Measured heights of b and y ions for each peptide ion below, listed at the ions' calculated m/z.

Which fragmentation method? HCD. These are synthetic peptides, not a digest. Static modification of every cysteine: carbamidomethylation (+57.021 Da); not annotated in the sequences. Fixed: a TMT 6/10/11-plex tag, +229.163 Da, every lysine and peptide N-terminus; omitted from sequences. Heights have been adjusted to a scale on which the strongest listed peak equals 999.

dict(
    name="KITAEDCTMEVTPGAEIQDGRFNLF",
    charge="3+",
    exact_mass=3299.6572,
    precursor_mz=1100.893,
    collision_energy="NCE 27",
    data=[
    (279.17,20,"y2"),
    (401.28,10,"b3++"),
    (501.32,30,"b5++"),
    (558.84,190,"b6++"),
    (587.43,20,"b1"),
    (638.85,70,"b7++"),
    (689.38,220,"b8++"),
    (732.37,360,"y13++"),
    (753.40,120,"y6"),
    (754.90,220,"b9++"),
    (782.89,120,"y14++"),
    (801.56,10,"b3"),
    (819.42,999,"b10++"),
    (868.43,130,"y7"),
    (868.95,879,"b11++"),
    (919.48,869,"b12++"),
    (996.49,90,"y8"),
    (1001.64,20,"b5"),
    (1032.03,30,"b15++"),
    (1096.55,70,"b16++"),
    (1109.57,80,"y9"),
    (1116.67,30,"b6"),
    (1153.09,30,"b17++"),
    (1217.12,20,"b18++"),
    (1238.62,60,"y10"),
    (1274.64,30,"b19++"),
    (1309.65,20,"y11"),
    (1366.68,50,"y12"),
    (1463.73,430,"y13"),
    (1508.79,20,"b9"),
    (1564.78,120,"y14"),
    (1637.83,20,"b10"),
    (1663.84,20,"y15"),
    (1736.90,20,"b11")
]
)

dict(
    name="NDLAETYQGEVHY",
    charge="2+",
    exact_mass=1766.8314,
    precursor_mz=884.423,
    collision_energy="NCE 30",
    data=[
    (182.08,50,"y1"),
    (319.14,999,"y2"),
    (344.21,100,"b1"),
    (418.21,120,"y3"),
    (459.24,340,"b2"),
    (572.32,160,"b3"),
    (604.27,90,"y5"),
    (643.36,220,"b4"),
    (772.40,420,"b5"),
    (793.89,280,"b12++"),
    (873.45,350,"b6"),
    (1036.51,220,"b7"),
    (1164.57,130,"b8"),
    (1221.59,70,"b9"),
    (1350.64,340,"b10"),
    (1449.71,140,"b11")
]
)

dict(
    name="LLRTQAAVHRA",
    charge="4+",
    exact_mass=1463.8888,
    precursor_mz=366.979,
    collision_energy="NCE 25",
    data=[
    (192.11,210,"y3++"),
    (241.65,100,"y4++"),
    (246.16,90,"y2"),
    (306.72,40,"b3++"),
    (312.68,10,"y6++"),
    (343.25,50,"b1"),
    (357.25,40,"b4++"),
    (383.21,889,"y3"),
    (421.28,599,"b5++"),
    (427.24,20,"y8++"),
    (456.80,789,"b6++"),
    (482.28,420,"y4"),
    (492.31,999,"b7++"),
    (541.85,140,"b8++"),
    (553.32,90,"y5"),
    (561.83,40,"y10++"),
    (624.36,20,"y6"),
    (983.62,10,"b7")
]
)

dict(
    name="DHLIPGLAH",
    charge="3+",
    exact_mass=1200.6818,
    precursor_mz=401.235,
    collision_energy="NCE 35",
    data=[
    (156.08,440,"y1"),
    (227.11,200,"y2"),
    (241.63,170,"b2++"),
    (247.64,130,"y5++"),
    (298.17,60,"b3++"),
    (340.20,50,"y3"),
    (345.20,200,"b1"),
    (354.72,10,"b4++"),
    (397.22,90,"y4"),
    (482.26,999,"b2"),
    (494.27,220,"y5"),
    (595.34,300,"b3"),
    (708.42,30,"b4")
]
)

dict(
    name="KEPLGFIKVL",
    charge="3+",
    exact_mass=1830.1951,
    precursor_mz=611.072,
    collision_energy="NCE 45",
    data=[
    (231.17,200,"y2"),
    (294.22,390,"b1++"),
    (294.72,80,"y3++"),
    (358.74,839,"b2++"),
    (407.27,519,"b3++"),
    (463.81,370,"b4++"),
    (492.32,999,"b5++"),
    (565.85,779,"b6++"),
    (587.43,390,"b1"),
    (588.43,649,"y3"),
    (622.39,270,"b7++"),
    (622.89,100,"y9++"),
    (701.51,220,"y4"),
    (716.47,400,"b2"),
    (848.58,100,"y5"),
    (905.60,250,"y6"),
    (926.61,110,"b4"),
    (983.63,190,"b5"),
    (1018.69,60,"y7"),
    (1115.74,170,"y8"),
    (1130.70,230,"b6"),
    (1243.78,60,"b7"),
    (1244.78,70,"y9")
]
)

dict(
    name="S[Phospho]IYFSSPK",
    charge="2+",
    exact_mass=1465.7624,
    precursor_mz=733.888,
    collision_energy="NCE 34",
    data=[
    (376.28,400,"y1"),
    (397.17,310,"b1"),
    (473.33,999,"y2"),
    (510.25,20,"b2"),
    (560.36,270,"y3"),
    (647.39,380,"y4"),
    (673.32,80,"b3"),
    (794.46,240,"y5"),
    (820.38,40,"b4"),
    (957.52,220,"y6"),
    (1070.61,90,"y7")
]
)

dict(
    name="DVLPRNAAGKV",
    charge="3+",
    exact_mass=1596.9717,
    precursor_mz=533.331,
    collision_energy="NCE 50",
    data=[
    (118.09,10,"y1"),
    (345.20,999,"b1"),
    (405.76,80,"b5++"),
    (444.27,789,"b2"),
    (462.78,30,"b6++"),
    (475.34,50,"y2"),
    (498.30,10,"b7++"),
    (521.32,40,"y8++"),
    (532.37,200,"y3"),
    (557.35,599,"b3"),
    (577.86,40,"y9++"),
    (603.40,110,"y4"),
    (627.40,50,"y10++"),
    (654.40,20,"b4"),
    (674.44,50,"y5"),
    (788.48,50,"y6"),
    (1123.64,10,"b9")
]
)

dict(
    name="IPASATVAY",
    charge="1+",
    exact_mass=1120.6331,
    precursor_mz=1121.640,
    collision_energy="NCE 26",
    data=[
    (343.25,889,"b1"),
    (440.31,30,"b2"),
    (453.23,10,"y4"),
    (511.34,170,"b3"),
    (598.38,130,"b4"),
    (611.30,10,"y6"),
    (669.41,350,"b5"),
    (770.46,609,"b6"),
    (779.39,849,"y8"),
    (869.53,999,"b7"),
    (940.57,849,"b8")
]
)

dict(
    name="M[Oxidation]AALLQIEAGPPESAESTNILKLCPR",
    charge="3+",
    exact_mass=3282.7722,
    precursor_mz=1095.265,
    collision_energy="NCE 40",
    data=[
    (175.12,170,"y1"),
    (272.17,200,"y2"),
    (377.21,180,"b1"),
    (432.20,240,"y3"),
    (448.24,180,"b2"),
    (451.78,50,"y5++"),
    (508.32,60,"y6++"),
    (519.28,509,"b3"),
    (545.29,240,"y4"),
    (632.36,999,"b4"),
    (672.41,30,"y9++"),
    (715.92,180,"y10++"),
    (745.45,529,"b5"),
    (815.96,80,"y12++"),
    (859.48,190,"y13++"),
    (873.51,749,"b6"),
    (902.54,230,"y5"),
    (972.52,320,"y15++"),
    (986.59,170,"b7"),
    (1015.63,350,"y6"),
    (1021.05,480,"y16++"),
    (1049.56,190,"y17++"),
    (1085.08,100,"y18++"),
    (1115.63,110,"b8"),
    (1128.71,120,"y7"),
    (1149.60,40,"y19++"),
    (1186.67,60,"b9"),
    (1242.76,200,"y8"),
    (1243.69,160,"b10"),
    (1343.80,160,"y9"),
    (1430.84,350,"y10"),
    (1559.88,190,"y11"),
    (1630.91,120,"y12"),
    (1717.95,150,"y13"),
    (1846.99,40,"y14"),
    (1944.04,120,"y15")
]
)

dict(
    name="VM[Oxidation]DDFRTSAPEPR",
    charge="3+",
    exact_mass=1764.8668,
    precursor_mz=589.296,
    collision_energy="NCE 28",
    data=[
    (175.12,30,"y1"),
    (272.17,549,"y2"),
    (329.24,10,"b1"),
    (498.27,20,"y4"),
    (505.25,20,"b6++"),
    (530.78,999,"y9++"),
    (588.29,100,"y10++"),
    (591.30,40,"b3"),
    (634.81,20,"b9++"),
    (656.34,10,"y6"),
    (706.33,260,"b4"),
    (747.86,380,"b11++"),
    (757.38,20,"y7")
]
)

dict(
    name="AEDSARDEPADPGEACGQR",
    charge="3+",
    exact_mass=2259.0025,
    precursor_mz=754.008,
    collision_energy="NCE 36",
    data=[
    (175.12,50,"y1"),
    (301.21,20,"b1"),
    (360.20,10,"y3"),
    (437.70,20,"y8++"),
    (487.74,120,"b7++"),
    (520.23,10,"y4"),
    (545.28,130,"b3"),
    (552.26,160,"b8++"),
    (591.27,60,"y5"),
    (632.31,20,"b4"),
    (636.31,20,"b10++"),
    (693.82,999,"b11++"),
    (703.35,30,"b5"),
    (770.86,20,"b13++"),
    (777.33,20,"y7"),
    (835.38,50,"b14++"),
    (858.37,80,"y16++"),
    (870.90,20,"b15++"),
    (874.38,909,"y8"),
    (950.91,10,"b16++"),
    (979.42,10,"b17++"),
    (989.41,20,"y9"),
    (1043.45,20,"b18++"),
    (1157.50,100,"y11"),
    (1286.54,20,"y12"),
    (1386.63,20,"b11")
]
)